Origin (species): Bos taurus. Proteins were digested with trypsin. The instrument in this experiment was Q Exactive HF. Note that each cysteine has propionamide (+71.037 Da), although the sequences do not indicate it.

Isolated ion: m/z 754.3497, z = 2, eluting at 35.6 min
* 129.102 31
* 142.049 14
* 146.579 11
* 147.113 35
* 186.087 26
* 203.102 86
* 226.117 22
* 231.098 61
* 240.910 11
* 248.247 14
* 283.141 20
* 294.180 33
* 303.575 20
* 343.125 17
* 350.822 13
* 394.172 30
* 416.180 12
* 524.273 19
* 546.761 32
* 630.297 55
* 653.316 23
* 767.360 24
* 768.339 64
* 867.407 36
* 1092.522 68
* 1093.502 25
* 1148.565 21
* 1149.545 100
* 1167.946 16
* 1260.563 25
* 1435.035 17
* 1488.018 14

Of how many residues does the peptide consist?
Its length is 13 residues.

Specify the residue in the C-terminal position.
Lysine [K].

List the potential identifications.
#1 TEQGPQVDETQ[Deamidated]FK (98%)

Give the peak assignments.
y1-H2O (129.10); y1 (147.11); QG internal (186.09); a2 (203.10); PQ internal (226.12); b2 (231.10); QGP internal (283.14); y2 (294.18); b4 (416.18); y4 (524.27); y9^2+ (546.76); y11-H2O^2+ (630.30); y5 (653.32); y6 (768.34); y7 (867.41); y9 (1092.52); y10 (1149.55); y11-NH3 (1260.56)

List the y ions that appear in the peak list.
y1, y2, y4, y5, y6, y7, y9 and y10.

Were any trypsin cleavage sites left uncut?
It has none.

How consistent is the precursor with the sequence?
Theoretical m/z = 754.3492, thus error = +0.7 ppm.

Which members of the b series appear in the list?
b2 and b4.